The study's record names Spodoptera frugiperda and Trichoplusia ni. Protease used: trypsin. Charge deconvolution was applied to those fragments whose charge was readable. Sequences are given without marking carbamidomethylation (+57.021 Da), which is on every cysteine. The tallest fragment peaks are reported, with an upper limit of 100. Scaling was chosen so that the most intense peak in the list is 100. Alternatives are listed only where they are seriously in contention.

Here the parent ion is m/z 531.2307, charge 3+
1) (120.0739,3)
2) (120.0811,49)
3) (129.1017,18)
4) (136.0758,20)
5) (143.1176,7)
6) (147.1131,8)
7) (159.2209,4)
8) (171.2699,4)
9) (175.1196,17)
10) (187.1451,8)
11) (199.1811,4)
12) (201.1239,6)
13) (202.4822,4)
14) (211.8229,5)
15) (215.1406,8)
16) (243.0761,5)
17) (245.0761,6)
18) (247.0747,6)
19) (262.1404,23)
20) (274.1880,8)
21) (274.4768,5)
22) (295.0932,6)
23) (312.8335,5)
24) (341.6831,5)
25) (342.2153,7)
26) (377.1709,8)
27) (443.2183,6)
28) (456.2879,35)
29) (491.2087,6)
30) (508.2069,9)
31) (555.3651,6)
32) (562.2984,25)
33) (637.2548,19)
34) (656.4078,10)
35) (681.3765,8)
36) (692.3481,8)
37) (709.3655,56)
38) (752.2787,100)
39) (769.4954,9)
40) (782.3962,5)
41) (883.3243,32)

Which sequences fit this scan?
KNVYGFMDEMDDK
Assignment confidence: confident, 99%

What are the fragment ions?
752.2787 → y6
709.3655 → b6
120.0811 → F immonium
883.3243 → y7
562.2984 → b5
262.1404 → y2
136.0758 → Y immonium
637.2548 → y5
129.1017 → y1-H2O
508.2069 → y4
681.3765 → a6
692.3481 → b6-NH3
147.1131 → y1
377.1709 → y3
342.2153 → b3
247.0747 → int MD
245.0761 → int DE

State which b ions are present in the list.
b3, b5 and b6.

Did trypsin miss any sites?
Cleavage did not occur after K1; the total is 1.

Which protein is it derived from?
Reticulocalbin-3 (LOC113508566, A0A7E5X2Q6, Trichoplusia ni), residues 130 to 142.

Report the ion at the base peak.
The peak at m/z 752.2787 is assigned to y6, which represents the last 6 residues (DEMDDK), charge 1+.